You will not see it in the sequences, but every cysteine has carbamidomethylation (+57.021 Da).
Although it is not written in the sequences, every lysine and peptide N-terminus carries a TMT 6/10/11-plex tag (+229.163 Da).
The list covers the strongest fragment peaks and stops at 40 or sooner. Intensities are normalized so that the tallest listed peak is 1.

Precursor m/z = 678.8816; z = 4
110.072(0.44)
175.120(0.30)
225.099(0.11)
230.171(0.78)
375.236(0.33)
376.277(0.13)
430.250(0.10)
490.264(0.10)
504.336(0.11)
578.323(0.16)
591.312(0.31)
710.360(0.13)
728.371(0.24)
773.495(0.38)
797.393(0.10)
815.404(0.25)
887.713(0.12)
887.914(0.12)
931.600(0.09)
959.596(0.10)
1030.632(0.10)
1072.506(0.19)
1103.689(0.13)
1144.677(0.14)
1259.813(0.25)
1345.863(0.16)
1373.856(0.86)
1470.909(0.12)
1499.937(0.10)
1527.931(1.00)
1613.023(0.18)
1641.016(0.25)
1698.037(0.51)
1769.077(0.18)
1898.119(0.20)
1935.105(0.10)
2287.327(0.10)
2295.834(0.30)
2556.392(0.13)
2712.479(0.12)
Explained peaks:
* 110.072 = imm H
* 175.120 = y1
* 225.099 = internal SH
* 230.171 = tag ion
* 375.236 = y3
* 490.264 = y4
* 591.312 = y5
* 710.360 = y6-H2O
* 728.371 = y6
* 797.393 = y7-H2O
* 815.404 = y7
* 1072.506 = y10
* 1259.813 = b4
* 1345.863 = a5
* 1373.856 = b5
* 1470.909 = b6
* 1499.937 = a7
* 1527.931 = b7
* 1613.023 = a8
* 1641.016 = b8
* 1698.037 = b9
* 1769.077 = b10
* 1898.119 = b11
Sequence: KKWENPGLGAESHTDSLR (confident, 99%)
Molecular formula: C111[13C]12H197N30[15N]3O35; Monoisotopic mass: 2711.4963 Da; Bonds covered: 13 of 17; Protein: LIM domain and actin-binding protein 1 (LIMA1, Q9UHB6)

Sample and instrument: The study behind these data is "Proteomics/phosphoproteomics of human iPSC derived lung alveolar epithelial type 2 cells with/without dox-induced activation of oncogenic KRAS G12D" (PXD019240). The analysed material came from Homo sapiens. The sample: strain: iPSC line with NKX2-1 GFP and SFTPC tdTomato reporters; material: iPSC-derived alveolar epithelial type 2 cells; genotype: doxycycline-inducible KRAS G12D in AAVS1; extract: whole proteome; tmt mix: doxycycline vs vehicle. The digestion used trypsin. Acquisition instrument: Q Exactive HF-X. Fragment peaks have been charge-reduced to 1+ wherever their charge could be determined.